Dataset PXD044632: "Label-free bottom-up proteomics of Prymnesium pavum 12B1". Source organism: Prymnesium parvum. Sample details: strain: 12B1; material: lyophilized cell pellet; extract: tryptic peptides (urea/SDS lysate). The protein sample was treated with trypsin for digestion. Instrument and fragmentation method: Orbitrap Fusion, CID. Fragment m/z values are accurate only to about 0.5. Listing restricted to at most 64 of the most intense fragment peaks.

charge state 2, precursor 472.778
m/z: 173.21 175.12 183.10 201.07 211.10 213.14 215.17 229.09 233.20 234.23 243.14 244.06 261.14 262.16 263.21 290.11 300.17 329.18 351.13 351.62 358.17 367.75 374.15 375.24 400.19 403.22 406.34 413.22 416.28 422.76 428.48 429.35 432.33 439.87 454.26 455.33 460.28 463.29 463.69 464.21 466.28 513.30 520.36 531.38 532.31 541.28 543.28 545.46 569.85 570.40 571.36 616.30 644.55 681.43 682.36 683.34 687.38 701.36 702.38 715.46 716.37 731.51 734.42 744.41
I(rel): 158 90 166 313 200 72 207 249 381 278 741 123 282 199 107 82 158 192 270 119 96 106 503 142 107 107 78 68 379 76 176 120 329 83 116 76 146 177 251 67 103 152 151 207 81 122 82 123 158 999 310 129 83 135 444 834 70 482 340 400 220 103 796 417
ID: SLGAAIGLSR (prob. 99%)
Formula: C40H73N13O13
Calculated monoisotopic mass: 943.5451 Da
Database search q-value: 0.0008
Species: Prymnesium parvum
Peaks accounted for:
175.12	y1
262.16	y2
375.24	y3
432.33	y4
545.46	y5
616.30	y6
687.38	y7
744.41	y8
201.07	b2
329.18	b4
400.19	b5
513.30	b6
570.40	b7
683.34	b8
358.17	y3-NH3
183.10	b2-H2O
173.21	a2
463.69	parent-H2O^2
571.36	b7+i